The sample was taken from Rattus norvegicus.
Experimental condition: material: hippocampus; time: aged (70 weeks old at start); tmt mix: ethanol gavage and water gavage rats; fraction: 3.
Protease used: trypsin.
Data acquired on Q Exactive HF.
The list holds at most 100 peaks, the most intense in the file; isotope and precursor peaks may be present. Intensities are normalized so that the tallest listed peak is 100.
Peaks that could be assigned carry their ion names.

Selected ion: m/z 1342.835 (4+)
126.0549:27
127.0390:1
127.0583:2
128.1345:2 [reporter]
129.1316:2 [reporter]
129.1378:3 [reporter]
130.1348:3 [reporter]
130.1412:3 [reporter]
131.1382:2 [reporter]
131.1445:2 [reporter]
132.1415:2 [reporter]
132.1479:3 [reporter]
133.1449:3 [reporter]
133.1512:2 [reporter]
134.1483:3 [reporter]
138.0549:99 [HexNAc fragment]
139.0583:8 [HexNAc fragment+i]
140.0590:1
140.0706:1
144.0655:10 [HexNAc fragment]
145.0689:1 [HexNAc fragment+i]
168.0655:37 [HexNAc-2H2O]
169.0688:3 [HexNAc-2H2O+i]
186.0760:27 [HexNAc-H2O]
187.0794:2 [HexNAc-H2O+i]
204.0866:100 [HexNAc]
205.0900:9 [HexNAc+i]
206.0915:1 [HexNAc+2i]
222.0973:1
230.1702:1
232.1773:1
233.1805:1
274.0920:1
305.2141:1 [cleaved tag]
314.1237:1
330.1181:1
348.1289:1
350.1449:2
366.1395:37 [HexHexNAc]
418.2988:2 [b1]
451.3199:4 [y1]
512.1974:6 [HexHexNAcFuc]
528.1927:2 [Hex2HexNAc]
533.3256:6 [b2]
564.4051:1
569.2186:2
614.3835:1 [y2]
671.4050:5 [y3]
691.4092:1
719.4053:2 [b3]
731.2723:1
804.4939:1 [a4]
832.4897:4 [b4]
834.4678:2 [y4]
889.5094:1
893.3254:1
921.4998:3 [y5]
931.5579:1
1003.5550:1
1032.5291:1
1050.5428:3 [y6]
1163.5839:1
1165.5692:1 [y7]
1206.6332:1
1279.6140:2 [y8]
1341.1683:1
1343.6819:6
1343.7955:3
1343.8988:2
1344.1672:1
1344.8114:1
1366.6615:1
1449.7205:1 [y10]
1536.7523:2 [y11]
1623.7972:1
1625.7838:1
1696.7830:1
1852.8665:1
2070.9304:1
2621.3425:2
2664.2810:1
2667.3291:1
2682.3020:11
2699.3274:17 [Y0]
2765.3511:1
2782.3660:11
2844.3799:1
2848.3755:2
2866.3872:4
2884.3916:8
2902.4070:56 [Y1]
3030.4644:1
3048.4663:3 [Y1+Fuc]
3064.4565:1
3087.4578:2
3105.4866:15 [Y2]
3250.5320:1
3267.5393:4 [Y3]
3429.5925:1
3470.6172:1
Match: [TMTpro]-LDWLGNC[Carbamidomethyl]SGLNDESYGYK[TMTpro] plus an N-glycan near 2669 Da; its composition is open (prob. 0.90)
Precursor neutral mass: 5367.311 Da